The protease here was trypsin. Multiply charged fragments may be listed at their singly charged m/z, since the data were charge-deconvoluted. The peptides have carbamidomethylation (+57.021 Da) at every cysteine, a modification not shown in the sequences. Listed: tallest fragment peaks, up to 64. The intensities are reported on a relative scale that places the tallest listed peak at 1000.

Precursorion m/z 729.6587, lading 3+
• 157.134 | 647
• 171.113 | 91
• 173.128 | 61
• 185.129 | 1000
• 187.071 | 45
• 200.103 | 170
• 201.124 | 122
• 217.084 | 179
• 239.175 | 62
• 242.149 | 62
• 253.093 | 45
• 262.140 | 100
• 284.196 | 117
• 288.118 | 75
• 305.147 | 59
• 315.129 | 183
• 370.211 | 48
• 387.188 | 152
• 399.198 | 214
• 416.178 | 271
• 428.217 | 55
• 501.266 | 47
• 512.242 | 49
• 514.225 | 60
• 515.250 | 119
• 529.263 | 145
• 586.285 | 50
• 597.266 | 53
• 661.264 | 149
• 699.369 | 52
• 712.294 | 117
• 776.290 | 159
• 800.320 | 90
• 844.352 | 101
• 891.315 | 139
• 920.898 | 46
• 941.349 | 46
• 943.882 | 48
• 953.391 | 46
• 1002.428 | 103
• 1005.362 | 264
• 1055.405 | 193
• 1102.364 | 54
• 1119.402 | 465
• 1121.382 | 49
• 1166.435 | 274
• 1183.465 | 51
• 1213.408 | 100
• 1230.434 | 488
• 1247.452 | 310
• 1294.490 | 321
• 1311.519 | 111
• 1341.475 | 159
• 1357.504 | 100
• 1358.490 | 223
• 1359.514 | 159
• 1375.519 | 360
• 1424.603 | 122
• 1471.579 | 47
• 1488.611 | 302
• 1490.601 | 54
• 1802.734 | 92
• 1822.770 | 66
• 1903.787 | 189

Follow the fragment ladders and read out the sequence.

The neutral mass of the precursor (m/z 729.6587, 3+) is 2185.954 Da.

y ladder from the C-terminus, baseline water + proton = 19.018:
y2 262.140: +243.122 = a gap, perhaps D + K, or R + S
y3 399.198: +137.058 = H
y4 514.225: +115.027 = D
y5 661.264: +147.039 = M(+15.99)
y6 776.290: +115.026 = D
y7 891.315: +115.025 = D
y8 1005.362: +114.047 = N
y9 1119.402: +114.040 = N
y10 1247.452: +128.050 = Q
y11 1375.519: +128.067 = Q
y12 1488.611: +113.092 = L/I
y? 1802.734: +314.123 = a gap, perhaps Q + W
y? 1903.787: +101.053 = T
From the final y ion to the full peptide (MH+): 283.17 = a stretch of undetermined residues

Reading from the N-terminal end, the b series starts at a proton (1.007):
b2 185.129: +184.122 = a gap, perhaps A + L/I
b3 284.196: +99.067 = V
b? 699.369: +415.173 = a stretch of undetermined residues

Putting the steps together: (184.122 Da)VT(314.123 Da)LQQNNDDM(ox)DH(243.122 Da). This is not a full sequence. Read L as L or I.

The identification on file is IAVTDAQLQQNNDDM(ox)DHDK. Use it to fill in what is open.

184.122: IA, 184.121 by calculation
314.123: DAQ, 314.123 by calculation
243.122: DK, 243.122 by calculation
Peptide mass: 2185.955 Da (calculated).

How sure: 99%
Peaks accounted for: 262.140 -> y2+, 399.198 -> y3+, 200.103 -> y3++, 514.225 -> y4+, 661.264 -> y5+, 776.290 -> y6+, 891.315 -> y7+, 1005.362 -> y8+, 1119.402 -> y9+, 1247.452 -> y10+, 1375.519 -> y11+, 1488.611 -> y12+, 844.352 -> y14++, 1802.734 -> y15+, 1903.787 -> y16+, 185.129 -> b2+, 284.196 -> b3+, 699.369 -> b7+, 597.266 -> y5-CH4SO+, 712.294 -> y6-CH4SO+, 1055.405 -> y9-CH4SO+, 1102.364 -> y9-NH3+, 1183.465 -> y10-CH4SO+, 1230.434 -> y10-NH3+, 1311.519 -> y11-CH4SO+, 1357.504 -> y11-H2O+, 1358.490 -> y11-NH3+, 1424.603 -> y12-CH4SO+, 1471.579 -> y12-NH3+, 800.320 -> y13-NH3++, 943.882 -> y16-NH3++, 157.134 -> a2+, 171.113 -> internal AV, 173.128 -> internal VT-CO, 187.071 -> internal DA, 201.124 -> internal VT, 217.084 -> internal TD, 242.149 -> internal QL, 253.093 -> internal DH, 288.118 -> internal TDA, 315.129 -> internal DAQ, 370.211 -> internal QLQ, 387.188 -> internal AVTD, 416.178 -> internal TDAQ, 428.217 -> internal DAQL